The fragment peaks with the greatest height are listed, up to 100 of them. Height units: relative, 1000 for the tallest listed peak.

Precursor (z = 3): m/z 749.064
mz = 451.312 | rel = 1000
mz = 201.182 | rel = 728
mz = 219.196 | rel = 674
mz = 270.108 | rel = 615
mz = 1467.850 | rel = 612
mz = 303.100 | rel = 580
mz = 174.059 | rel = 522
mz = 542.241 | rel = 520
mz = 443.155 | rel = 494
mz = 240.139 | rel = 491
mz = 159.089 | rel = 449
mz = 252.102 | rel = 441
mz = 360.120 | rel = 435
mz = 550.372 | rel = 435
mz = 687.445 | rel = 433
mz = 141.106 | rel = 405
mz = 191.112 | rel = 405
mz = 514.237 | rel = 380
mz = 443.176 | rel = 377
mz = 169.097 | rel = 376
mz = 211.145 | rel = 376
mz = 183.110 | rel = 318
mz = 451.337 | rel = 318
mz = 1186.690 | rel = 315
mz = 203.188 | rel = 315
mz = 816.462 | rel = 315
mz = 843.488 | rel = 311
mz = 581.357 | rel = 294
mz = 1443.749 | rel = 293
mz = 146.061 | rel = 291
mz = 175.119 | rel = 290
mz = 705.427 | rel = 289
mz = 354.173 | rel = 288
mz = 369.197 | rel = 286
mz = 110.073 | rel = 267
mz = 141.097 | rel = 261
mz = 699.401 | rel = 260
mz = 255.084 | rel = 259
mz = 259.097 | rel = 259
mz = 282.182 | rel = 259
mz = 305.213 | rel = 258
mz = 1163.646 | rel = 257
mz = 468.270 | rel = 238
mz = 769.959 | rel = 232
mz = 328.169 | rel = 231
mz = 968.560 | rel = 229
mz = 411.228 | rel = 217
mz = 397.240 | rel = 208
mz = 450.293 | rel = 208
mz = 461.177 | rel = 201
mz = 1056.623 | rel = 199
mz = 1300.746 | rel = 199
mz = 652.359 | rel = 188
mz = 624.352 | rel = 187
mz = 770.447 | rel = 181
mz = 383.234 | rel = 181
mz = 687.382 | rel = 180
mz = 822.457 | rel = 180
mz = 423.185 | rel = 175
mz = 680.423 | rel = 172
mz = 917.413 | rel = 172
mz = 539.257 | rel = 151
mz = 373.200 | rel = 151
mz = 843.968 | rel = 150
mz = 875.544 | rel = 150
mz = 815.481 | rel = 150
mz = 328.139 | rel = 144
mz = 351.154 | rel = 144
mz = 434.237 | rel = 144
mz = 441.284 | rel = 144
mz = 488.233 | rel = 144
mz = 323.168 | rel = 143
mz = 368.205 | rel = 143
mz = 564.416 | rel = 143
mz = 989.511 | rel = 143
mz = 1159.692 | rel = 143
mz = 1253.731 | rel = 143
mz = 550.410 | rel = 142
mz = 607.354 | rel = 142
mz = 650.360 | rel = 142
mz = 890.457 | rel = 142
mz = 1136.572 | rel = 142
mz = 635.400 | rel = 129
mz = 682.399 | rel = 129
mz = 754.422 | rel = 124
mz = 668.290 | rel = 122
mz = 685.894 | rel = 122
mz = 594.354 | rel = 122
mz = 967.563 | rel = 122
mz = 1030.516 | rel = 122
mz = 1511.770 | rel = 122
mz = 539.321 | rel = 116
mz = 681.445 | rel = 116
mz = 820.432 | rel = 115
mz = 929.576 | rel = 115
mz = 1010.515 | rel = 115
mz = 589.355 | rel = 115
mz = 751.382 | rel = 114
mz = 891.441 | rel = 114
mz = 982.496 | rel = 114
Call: [+42.0106]-MEGTVFAPALEQLEHVK[+304.2054] 0.99
PTMs: acetylation on the N-terminus and an iTRAQ 8-plex tag on K17
Formula: C94[13C]7H161N24[15N]O30S
Monoisotopic mass: 2244.1767 Da
Intensity explained: 26%
Bond coverage: 12 of 16
Measured neutral mass: 2244.170 Da
Order not shown by the fragments: A9-L10, E11-Q12, L13-E14, H15-V16
Ion assignments: y1 at 451.31, y3 at 687.45, y5 at 929.58, y7 at 1186.69, y9^2 at 685.89, y10 at 1467.85, y11^2 at 769.96, y12^2 at 843.49, b1 at 174.06, b2 at 303.10, b3 at 360.12, b4 at 461.18, b4-H2O at 443.16, a1 at 146.06, internal PAL at 282.18, internal PALE at 411.23, Imm-H at 110.07, cleaved tag at 305.21

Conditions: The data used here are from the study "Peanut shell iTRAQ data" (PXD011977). The sample derives from Arachis hypogaea. The proteins underwent trypsin digestion. Instrument = TripleTOF 5600.